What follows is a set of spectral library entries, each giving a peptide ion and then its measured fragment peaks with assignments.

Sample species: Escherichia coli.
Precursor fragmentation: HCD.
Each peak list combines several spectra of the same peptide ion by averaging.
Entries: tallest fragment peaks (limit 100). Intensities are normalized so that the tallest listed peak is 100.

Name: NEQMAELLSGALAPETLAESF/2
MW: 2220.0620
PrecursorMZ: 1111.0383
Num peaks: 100
155.082 6
166.087 9 y1
169.134 6
173.130 7
177.103 15
183.150 15
197.129 7
199.109 14
201.088 14
201.124 9
205.099 9
207.113 6
211.145 7
212.104 10
215.140 21
217.135 13
226.120 7
227.100 36
229.119 6
229.155 40
230.115 10
244.092 6 b2
244.129 13
245.112 9
253.120 16 y2
255.114 73
256.166 11
265.214 10
283.109 51
284.122 8
286.177 8
302.597 10
310.140 23
312.156 5
316.166 6
326.171 9
326.210 11
328.150 21
341.186 6
342.184 7
344.183 100
354.167 6
358.210 6
360.194 7
365.219 6
372.154 15 b3
380.161 20
383.230 7
397.211 13
423.225 6
425.241 8
441.240 9
453.239 36
471.223 12
484.279 9
494.264 10
503.190 11 b4
524.271 29
551.250 6
555.320 6
557.205 7 b5-NH3
584.328 9
588.304 50
623.306 8
638.355 11
641.320 24
656.295 10
659.349 9
682.353 6
703.277 18 b6
713.359 6
728.348 12
786.380 12
799.338 10 b7-NH3
816.360 14 b7
828.426 5
875.434 8 y8-H2O
893.428 43 y8
908.456 16
912.417 9 b8-NH3
926.505 10
928.680 21
929.441 11 b8
964.461 16 y9
965.476 7 y9 isotope
998.529 6
1016.480 9 b9
1028.505 10
1029.491 13
1127.523 6 b11-NH3
1144.534 14 b11
1150.596 6
1267.653 11
1268.167 32
1328.651 8 b13
1506.833 10
1507.812 10
1627.856 13
1703.874 6
1704.822 6
Probability: 99%

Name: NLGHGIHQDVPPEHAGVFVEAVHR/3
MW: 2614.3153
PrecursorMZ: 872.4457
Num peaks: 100
10.000 3
14.000 3
200.139 10 a2
209.103 9
227.102 4
228.134 12 b2
252.108 4 int GHG
261.126 8
267.108 3
273.134 6
274.187 27
301.129 12
303.215 10
324.156 14 int PPE
326.170 3
330.059 3
354.156 4
394.219 6 y3-NH3
422.214 6 b4
428.036 10
433.220 9
461.212 8 int PPEH
462.210 3 b5-NH3
479.234 10 b5
482.283 13 y4
483.255 19
486.735 10 b9++
487.236 10 b9++ isotope
500.283 5
508.002 7
522.774 3
532.250 3 int PPEHA
536.270 7 b10++
564.324 4 a6
571.393 4
585.297 4
590.261 3
592.319 13 b6
597.370 5
611.326 19 y5
650.324 5
680.777 7
689.333 4 b13-NH3++
710.394 9 y6
720.413 6
723.321 5
724.375 2 y13++
724.875 7
729.378 8 b7
737.004 3
744.407 13
748.811 3
766.376 6 b14++
766.874 11 b14++ isotope
772.901 44 y14++
773.402 100
797.411 6
802.393 6
805.464 5
805.940 7
806.453 24
822.935 13
830.904 8
832.429 34
849.457 17
855.439 32
856.422 5
857.461 26
867.107 12
880.438 6
884.896 23
886.440 5
955.442 8 b9-NH3
956.531 6 y8
957.532 8
972.462 25 b9
997.476 13
1013.009 9
1013.552 42 y9
1014.555 47 y9 isotope
1043.539 8 a10
1044.538 9 a10 isotope
1046.469 4
1054.512 7 b10-NH3
1071.531 36 b10
1084.589 35 y10
1085.591 37 y10 isotope
1098.062 8
1168.568 3
1195.098 4
1221.646 9 y11
1222.649 12 y11 isotope
1260.567 6
1351.695 5
1394.686 6 b13
1395.687 11
1447.743 12 y13
1448.747 21 y13 isotope
1544.787 10 y14
1545.800 19
Probability: 99%

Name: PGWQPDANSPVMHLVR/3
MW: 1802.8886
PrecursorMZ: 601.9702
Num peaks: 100
127.087 6 a2
130.065 7
132.081 11
136.076 3
148.060 4
155.081 21 b2
157.097 3 int SP-CO
158.092 3 y1-NH3
159.076 3 int DA-CO
159.091 100 immonium W
167.081 3 int SP-H2O
169.133 16 int PV-CO
170.060 8
171.149 5
175.118 29 y1
185.092 12 int SP
186.087 5 int AN
187.072 4 int DA
187.086 8
197.128 11 int PV
199.144 4
202.082 5 int NS
204.113 11
208.108 4
209.092 5
213.086 30 int PD
216.113 9 int GW-CO
244.107 19 int GW
251.150 6 int HL
261.134 3
262.668 10 y4++
269.106 6 int MH
273.119 3 int ANS
274.187 15 y2
284.123 18 int PDA
298.118 14
301.113 3 int DAN
313.165 5 a3
315.145 13 int WQ
317.113 5
324.118 7
328.188 6 y5++
340.160 5
341.160 42 b3
353.145 5
358.186 25
370.172 3 int ANSP
372.166 7 int GWQ
381.139 3
382.190 5 int MHL
387.270 26 y3
395.154 3
398.166 19 int PDAN
424.197 8
426.249 21 y7++
440.176 5
441.224 12
451.208 4 b4-H2O
460.759 3 y8-H2O++
465.227 3 int PVMH
467.188 8
468.172 4
468.204 4
469.765 7 y8++
470.221 15
477.207 6
507.303 5 y4-NH3
524.329 51 y4
553.792 3 y10-NH3++
562.304 5 y10++
578.312 4 int PVMHL
596.231 4
619.818 3 y11++
638.344 3 y5-NH3
655.369 65 y5
659.338 5 y12-H2O++
659.833 11 y12-NH3++
664.286 3
668.344 24 y12++
677.380 3 int PVMHLV
681.299 10 b6
714.856 3
715.352 5
723.368 13 y13-H2O++
723.867 13 y13-NH3++
752.335 10 b7
754.437 27 y6
834.464 4 y7-NH3
849.351 3 b8-NH3
851.490 96 y7
866.378 7 b8
935.399 6 b9-H2O
938.521 26 y8
953.410 7 b9
1035.542 3 y9-NH3
1052.566 14 y9
1123.602 11 y10
1221.606 3 y11-NH3
1238.629 8 y11
1335.682 12 y12
Probability: 99%

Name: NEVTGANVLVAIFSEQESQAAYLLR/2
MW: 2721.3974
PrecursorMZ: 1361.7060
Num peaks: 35
243.109 8 int GAN
244.093 39 b2
288.203 15 y2
342.177 10 int GANV
343.162 33 b3
344.158 15 int TGAN
401.287 21 y3
426.198 15 b4-H2O
444.213 14 b4
539.283 9
564.351 20 y4
572.267 17 b6
635.388 15 y5
669.284 17 b7-NH3
686.312 18 b7
706.424 17 y6
767.372 11 b8-H2O
768.354 26 b8-NH3
785.379 49 b8
881.437 20 b9-NH3
898.461 19 b9
921.515 26 y8
980.504 13 b10-NH3
997.527 14 b10
1050.554 17 y9
1068.564 14 b11
1178.612 22 y10
1307.653 17 y11
1394.690 54 y12
1541.764 93 y13
1654.844 50 y14
1725.885 100 y15
1824.954 49 y16
1938.038 45 y17
2151.126 12 y19
Probability: 99%